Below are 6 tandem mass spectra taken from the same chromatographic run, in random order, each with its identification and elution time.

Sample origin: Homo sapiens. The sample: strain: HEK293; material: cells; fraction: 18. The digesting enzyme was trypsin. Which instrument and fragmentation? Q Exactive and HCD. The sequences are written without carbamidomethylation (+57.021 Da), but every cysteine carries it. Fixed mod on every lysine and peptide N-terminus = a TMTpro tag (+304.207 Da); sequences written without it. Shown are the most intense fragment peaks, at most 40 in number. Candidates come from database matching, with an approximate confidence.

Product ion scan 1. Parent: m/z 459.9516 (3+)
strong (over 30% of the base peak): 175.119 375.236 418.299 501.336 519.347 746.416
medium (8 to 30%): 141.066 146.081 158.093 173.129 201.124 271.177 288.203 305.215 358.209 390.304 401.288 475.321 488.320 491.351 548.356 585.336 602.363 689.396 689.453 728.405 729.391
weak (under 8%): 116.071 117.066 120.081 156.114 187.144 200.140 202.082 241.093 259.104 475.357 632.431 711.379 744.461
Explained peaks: b2 519.35, b1 418.30, y7 746.42, y1 175.12, b2-H2O 501.34, y3 375.24, tag ion 305.22, y2 288.20, y4 488.32, y6 689.40, a1 390.30, y5 602.36, internal LS-CO 173.13, y7-NH3 729.39, y2-NH3 271.18, y1-NH3 158.09, y7-H2O 728.41, a2 491.35, b4 689.45, internal LS 201.12, y5-NH3 585.34, y3-NH3 358.21, internal SN 202.08, b3 632.43, internal GSN-H2O 241.09, internal GSN 259.10
Possible sequences:
* LTIGSNLSIR | 99%
Eluted at 51.9 min

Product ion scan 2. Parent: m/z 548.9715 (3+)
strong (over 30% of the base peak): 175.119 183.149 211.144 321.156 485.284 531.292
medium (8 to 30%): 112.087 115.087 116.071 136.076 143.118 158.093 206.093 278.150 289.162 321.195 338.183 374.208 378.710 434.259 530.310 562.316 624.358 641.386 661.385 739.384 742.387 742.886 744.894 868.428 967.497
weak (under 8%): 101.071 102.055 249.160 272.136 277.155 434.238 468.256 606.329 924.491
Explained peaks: y1 175.12, y5 485.28, b2 562.32, y6^2 321.20, y1-NH3 158.09, imm. R-NH3 112.09, b3 661.39, y9-NH3 967.50, y7^2 378.71, y8-NH3 868.43, y6-NH3 624.36, y6 641.39, b1 434.26, y3 289.16, y7-NH3 739.38, y5-NH3 468.26, imm. Q 101.07, y11^2 606.33, y3-NH3 272.14, imm. E 102.06
Possible sequences:
* EQVVEDRPVGGR | 99%
Eluted at 29.0 min

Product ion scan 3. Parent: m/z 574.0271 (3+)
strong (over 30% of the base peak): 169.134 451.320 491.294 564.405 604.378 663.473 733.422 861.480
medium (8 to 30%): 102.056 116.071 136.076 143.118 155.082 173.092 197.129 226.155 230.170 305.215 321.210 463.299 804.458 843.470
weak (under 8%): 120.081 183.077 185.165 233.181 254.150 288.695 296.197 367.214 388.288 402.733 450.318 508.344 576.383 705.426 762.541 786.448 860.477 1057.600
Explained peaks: y1 451.32, b5 861.48, y2 564.41, internal PV-CO 169.13, b1 491.29, b3 733.42, b2 604.38, y3 663.47, b4 804.46, internal PV 197.13, internal GP 155.08, a1 463.30, b5-H2O 843.47, tag ion 305.22, imm. E 102.06, internal GPV 254.15, b4-H2O 786.45, b7 1057.60, y4 762.54, a2 576.38, a3 705.43, internal PVV 296.20
Possible sequences:
* WIEAGPVVLK | 99%
Eluted at 62.2 min

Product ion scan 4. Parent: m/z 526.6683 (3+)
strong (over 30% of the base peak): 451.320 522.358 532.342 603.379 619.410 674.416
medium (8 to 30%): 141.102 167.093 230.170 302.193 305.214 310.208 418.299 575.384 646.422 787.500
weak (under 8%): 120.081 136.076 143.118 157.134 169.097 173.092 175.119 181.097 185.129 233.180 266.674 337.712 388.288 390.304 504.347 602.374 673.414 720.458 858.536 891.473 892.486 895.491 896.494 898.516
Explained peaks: b4 674.42, b3 603.38, y3 619.41, y1 451.32, b2 532.34, y2 522.36, b5 787.50, y3^2 310.21, b1 418.30, tag ion 305.21, a4 646.42, internal PA-CO 141.10, a3 575.38, internal AT 173.09, a1 390.30, b6 858.54, internal PA 169.10, y4 720.46, internal AL 185.13, internal AL-CO 157.13, a2 504.35
Possible sequences:
* LNAALATPAK | 99%
Eluted at 47.7 min

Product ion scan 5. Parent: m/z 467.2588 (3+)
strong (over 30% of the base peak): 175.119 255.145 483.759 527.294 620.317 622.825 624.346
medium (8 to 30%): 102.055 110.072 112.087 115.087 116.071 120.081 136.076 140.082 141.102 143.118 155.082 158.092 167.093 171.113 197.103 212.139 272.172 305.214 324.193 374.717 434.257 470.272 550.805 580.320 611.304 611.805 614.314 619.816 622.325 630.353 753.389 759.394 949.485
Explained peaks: y6 624.35, y2-NH3 255.15, y1 175.12, y9^2 483.76, y5 527.29, y2 272.17, imm. R-NH3 112.09, b1 434.26, imm. E 102.06, y1-NH3 158.09, b3-NH3 630.35, b3^2 324.19, y9-NH3 949.49, y4 470.27, y7 753.39, internal PG 155.08, tag ion 305.21, b4-NH3 759.39
Possible sequences:
* EGREPGPTPR | 99%
Eluted at 20.7 min

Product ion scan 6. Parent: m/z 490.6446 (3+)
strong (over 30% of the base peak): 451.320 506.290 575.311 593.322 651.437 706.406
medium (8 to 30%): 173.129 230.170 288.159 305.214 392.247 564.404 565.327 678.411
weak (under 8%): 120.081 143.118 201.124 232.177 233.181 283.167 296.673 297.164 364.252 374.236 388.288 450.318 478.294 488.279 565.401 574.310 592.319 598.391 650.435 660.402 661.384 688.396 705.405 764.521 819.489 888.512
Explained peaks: b3 593.32, y1 451.32, b4 706.41, y3 651.44, b2 506.29, b3-H2O 575.31, internal SL-CO 173.13, a3 565.33, a4 678.41, y2 564.40, b1 392.25, tag ion 305.21, b4-H2O 688.40, b6-H2O 888.51, y4 764.52, internal SL 201.12, a2 478.29, b5 819.49, b2-H2O 488.28, a1 364.25
Possible sequences:
* SNSLISIK | 99%
Eluted at 48.6 min